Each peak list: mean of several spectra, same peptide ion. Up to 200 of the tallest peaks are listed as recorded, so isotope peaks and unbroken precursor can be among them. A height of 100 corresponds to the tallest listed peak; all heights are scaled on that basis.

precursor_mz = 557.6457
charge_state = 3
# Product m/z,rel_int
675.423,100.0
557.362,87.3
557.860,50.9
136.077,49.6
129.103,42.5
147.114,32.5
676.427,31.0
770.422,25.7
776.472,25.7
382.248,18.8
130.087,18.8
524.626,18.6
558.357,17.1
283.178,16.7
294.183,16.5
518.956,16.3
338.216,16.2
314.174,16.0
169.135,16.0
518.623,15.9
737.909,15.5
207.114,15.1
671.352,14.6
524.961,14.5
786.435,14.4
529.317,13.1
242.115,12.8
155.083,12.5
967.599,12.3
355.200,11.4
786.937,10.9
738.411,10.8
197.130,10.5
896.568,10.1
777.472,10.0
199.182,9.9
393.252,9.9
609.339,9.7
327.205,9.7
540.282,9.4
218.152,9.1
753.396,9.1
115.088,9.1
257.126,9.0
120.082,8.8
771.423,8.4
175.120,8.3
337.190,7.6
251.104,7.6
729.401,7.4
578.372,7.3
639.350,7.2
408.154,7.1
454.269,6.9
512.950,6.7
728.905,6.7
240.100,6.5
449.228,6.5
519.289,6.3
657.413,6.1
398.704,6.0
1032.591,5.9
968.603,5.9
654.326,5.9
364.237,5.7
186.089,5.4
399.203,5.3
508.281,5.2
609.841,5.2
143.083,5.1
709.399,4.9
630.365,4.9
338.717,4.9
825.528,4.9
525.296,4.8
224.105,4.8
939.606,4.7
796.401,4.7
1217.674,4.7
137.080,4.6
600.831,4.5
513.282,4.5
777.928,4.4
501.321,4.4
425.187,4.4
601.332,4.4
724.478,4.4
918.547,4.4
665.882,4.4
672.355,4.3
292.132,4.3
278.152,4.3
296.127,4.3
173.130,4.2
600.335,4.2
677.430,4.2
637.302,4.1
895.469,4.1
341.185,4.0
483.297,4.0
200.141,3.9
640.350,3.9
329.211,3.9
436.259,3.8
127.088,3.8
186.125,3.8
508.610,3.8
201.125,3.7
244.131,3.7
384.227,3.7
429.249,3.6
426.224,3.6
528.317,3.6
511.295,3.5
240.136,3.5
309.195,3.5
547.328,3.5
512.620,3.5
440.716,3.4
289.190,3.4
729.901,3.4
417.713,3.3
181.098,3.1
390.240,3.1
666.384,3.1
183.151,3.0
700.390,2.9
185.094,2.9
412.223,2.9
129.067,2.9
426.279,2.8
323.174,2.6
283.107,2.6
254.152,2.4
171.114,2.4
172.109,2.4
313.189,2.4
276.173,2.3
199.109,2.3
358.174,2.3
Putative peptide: VPGSIGQNQ[Methyl]TPGKVFK
Certainty: confident
Calculated mass: 1669.9152 Da
Organism: Escherichia coli
Peak identities: 120.082 Imm-F | 127.088 internal PG-CO | 129.103 y1-H2O | 130.087 y1-NH3 | 147.114 y1 | 155.083 internal PG | 169.135 a2 | 171.114 internal IG | 173.130 internal SI-CO | 181.098 internal TP-H2O | 186.089 internal GQ | 186.125 internal GK | 197.130 b2 | 199.109 internal TP | 201.125 internal SI | 224.105 internal PGS-H2O | 242.115 internal PGS | 244.131 internal Q[Methyl]T | 254.152 b3 | 257.126 internal NQ[Methyl] | 276.173 y2-H2O | 283.178 internal PGK | 294.183 y2 | 313.189 a4 | 323.174 b4-H2O | 338.216 y6²⁺ | 338.717 y6²⁺ M+1 | 341.185 b4 | 355.200 internal PGSI | 358.174 internal NQ[Methyl]T | 382.248 internal PGKV | 384.227 internal TPGK | 393.252 y3 | 412.223 internal PGSIG | 426.279 a5 | 436.259 b5-H2O | 454.269 b5 | 483.297 a6 | 508.281 y9-NH3²⁺ | 511.295 b6 | 524.626 y15³⁺ | 524.961 y15³⁺ M+1 | 525.296 y15³⁺ M+2 | 529.317 internal PGKVF | 540.282 internal PGSIGQ | 578.372 y5 | 600.335 y11-H2O²⁺ | 600.831 y11-NH3²⁺ | 601.332 y11-NH3²⁺ M+1 | 609.339 y11²⁺ | 609.841 y11²⁺ M+1 | 639.350 b7 | 640.350 b7 M+1 | 665.882 y12²⁺ | 666.384 y12²⁺ M+1 | 675.423 y6 | 676.427 y6 M+1 | 677.430 y6 M+2 | 700.390 y13-H2O²⁺ | 709.399 y13²⁺ | 728.905 y14-H2O²⁺ | 729.401 y14-NH3²⁺ | 729.901 y14-NH3²⁺ M+1 | 737.909 y14²⁺ | 738.411 y14²⁺ M+1 | 753.396 b8 | 776.472 y7 | 777.472 y7 M+1 | 777.928 y15-NH3²⁺ | 786.435 y15²⁺ | 786.937 y15²⁺ M+1 | 895.469 b9 | 918.547 y8 | 1032.591 y9 | 1217.674 y11

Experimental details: The sample was sourced from Escherichia coli. Ion dissociation was performed by HCD.